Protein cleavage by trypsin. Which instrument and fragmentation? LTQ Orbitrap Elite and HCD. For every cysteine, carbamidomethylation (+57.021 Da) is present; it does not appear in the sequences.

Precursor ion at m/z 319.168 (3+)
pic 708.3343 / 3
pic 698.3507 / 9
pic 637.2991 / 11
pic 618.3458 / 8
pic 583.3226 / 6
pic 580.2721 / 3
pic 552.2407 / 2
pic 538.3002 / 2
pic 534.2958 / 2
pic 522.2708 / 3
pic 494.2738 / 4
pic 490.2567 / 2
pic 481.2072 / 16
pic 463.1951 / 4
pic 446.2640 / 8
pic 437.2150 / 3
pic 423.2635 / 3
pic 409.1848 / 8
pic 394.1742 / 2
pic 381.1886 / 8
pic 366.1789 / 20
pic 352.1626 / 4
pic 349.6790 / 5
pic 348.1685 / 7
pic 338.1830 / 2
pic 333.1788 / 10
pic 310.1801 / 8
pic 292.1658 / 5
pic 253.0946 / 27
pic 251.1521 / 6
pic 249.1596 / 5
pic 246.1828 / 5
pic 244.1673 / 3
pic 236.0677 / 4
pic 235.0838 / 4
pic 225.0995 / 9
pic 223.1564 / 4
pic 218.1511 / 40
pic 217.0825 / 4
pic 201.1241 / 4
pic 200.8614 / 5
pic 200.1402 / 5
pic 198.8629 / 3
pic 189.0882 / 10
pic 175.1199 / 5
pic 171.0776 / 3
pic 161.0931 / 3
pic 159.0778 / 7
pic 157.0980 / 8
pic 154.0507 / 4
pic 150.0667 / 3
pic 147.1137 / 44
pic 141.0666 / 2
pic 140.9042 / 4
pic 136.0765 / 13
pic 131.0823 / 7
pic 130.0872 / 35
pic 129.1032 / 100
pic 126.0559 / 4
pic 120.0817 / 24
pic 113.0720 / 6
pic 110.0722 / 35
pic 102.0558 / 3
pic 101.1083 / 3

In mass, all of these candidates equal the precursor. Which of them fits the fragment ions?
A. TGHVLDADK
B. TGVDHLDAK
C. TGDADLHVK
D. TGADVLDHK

(B)
In terms of matched b and y ions, the counts are 3 for A, 9 for B, 3 for C and 2 for D.

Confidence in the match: 99%
Identified fragments: 147.1137 -> y_1 +K; 218.1511 -> y_2 +A; 333.1788 -> y_3 +D; 446.2640 -> y_4 +L; 583.3226 -> y_5 +H; 292.1658 -> y_5++; 698.3507 -> y_6 +D; 349.6790 -> y_6++; 159.0778 -> b_2 +TG; 129.1032 -> y_1-H2O; 130.0872 -> y_1-NH3; 200.1402 -> y_2-H2O; 201.1241 -> y_2-NH3; 141.0666 -> b_2-H2O; 131.0823 -> a_2; 352.1626 -> internal-VDH; 366.1789 -> internal-DHL; 409.1848 -> internal-GVDH; 437.2150 -> internal-HLDA; 481.2072 -> internal-DHLD; 101.1083 -> imm. K; 110.0722 -> imm. H